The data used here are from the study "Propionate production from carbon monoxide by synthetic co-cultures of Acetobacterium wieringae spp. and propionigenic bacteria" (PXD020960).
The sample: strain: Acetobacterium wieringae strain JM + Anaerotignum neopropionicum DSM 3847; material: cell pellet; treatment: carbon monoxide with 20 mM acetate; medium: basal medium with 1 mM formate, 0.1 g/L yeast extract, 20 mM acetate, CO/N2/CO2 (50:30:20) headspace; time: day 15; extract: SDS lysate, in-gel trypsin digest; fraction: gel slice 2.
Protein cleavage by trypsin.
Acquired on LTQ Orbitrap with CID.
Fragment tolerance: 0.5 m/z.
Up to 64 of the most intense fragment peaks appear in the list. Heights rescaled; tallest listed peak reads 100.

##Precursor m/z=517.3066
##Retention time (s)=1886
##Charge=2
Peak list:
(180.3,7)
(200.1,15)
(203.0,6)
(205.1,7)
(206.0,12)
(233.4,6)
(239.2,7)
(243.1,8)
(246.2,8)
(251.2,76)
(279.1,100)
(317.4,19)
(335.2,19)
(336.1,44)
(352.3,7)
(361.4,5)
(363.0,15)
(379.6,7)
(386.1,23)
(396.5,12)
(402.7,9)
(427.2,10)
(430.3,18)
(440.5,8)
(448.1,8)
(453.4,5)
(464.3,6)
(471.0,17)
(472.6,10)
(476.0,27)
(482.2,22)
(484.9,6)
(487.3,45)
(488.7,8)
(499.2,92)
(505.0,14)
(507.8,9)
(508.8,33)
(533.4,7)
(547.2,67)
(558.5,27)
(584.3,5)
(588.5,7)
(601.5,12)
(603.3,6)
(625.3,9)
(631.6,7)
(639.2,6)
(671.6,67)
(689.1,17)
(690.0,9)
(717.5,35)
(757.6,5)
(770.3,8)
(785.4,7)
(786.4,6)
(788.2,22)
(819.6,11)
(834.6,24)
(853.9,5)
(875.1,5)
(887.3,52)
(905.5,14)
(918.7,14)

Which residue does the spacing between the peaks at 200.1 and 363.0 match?
For a gap of 162.9, the match is tyrosine (Y), with residue mass 163.1.

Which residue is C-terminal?
The residue is leucine or isoleucine (L/I).

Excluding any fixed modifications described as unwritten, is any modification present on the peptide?
No, none to report.

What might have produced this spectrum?
QAYIKIANI
Assignment confidence: confident

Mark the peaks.
671.6 y6, 336.1 y6^2+, 717.5 b6, 558.5 y5, 834.6 y7, 335.2 a3, 317.4 y3, 430.3 y4, 363.0 b3, 200.1 b2, 905.5 y8, 246.2 y2, 453.4 y8^2+

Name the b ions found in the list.
b2, b3 and b6.

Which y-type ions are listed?
y2, y3, y4, y5, y6, y7 and y8.

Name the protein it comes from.
GH26 domain-containing protein (CLNEO_16160, A0A136WF65, Anaerotignum neopropionicum), residues 265 to 273.